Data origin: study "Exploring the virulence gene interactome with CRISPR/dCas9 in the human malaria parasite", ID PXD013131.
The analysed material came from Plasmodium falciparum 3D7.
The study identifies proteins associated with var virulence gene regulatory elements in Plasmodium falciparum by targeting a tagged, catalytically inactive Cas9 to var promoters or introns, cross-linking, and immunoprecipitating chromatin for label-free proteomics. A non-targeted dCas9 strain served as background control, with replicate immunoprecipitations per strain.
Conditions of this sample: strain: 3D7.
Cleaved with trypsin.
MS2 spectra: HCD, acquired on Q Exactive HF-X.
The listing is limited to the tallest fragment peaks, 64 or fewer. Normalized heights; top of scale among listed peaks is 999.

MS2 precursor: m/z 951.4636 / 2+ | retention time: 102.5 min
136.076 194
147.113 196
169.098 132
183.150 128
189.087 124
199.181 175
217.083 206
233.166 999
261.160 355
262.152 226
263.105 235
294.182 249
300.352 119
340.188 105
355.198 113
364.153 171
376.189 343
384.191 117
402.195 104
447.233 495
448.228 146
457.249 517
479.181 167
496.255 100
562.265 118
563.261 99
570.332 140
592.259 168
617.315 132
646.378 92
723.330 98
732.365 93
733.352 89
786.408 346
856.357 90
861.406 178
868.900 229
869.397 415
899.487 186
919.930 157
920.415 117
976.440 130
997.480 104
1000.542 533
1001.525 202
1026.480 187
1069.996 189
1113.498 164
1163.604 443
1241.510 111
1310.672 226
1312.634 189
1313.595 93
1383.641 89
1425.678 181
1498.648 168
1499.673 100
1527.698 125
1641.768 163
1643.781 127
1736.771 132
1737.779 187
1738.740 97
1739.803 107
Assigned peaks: 136.076 [immonium Y] | 147.113 [y1+] | 189.087 [internal DT-CO] | 217.083 [internal DT] | 233.166 [a2+] | 261.160 [b2+] | 263.105 [internal FD] | 294.182 [y2+] | 364.153 [internal FDT] | 376.189 [b3+] | 457.249 [y3+] | 479.181 [internal FDTD] | 570.332 [y4+] | 592.259 [b5+] | 786.408 [y6+] | 899.487 [y7+] | 1000.542 [y8+] | 1163.604 [y9+] | 1310.672 [y10+] | 1425.678 [y11+] | 1641.768 [y13+]
Assignment: LFDTDFYTISEIYFK - very strong
PTMs: none; Elemental formula: C93H128N16O27; Calculated mass: 1900.9135 Da; Error: -0.4 ppm; Backbone bonds with an ion: 12 of 14; Taxon: Plasmodium falciparum; Measured neutral mass: 1900.913 Da; Residues whose order the peaks leave open: L1-F2, S10-E11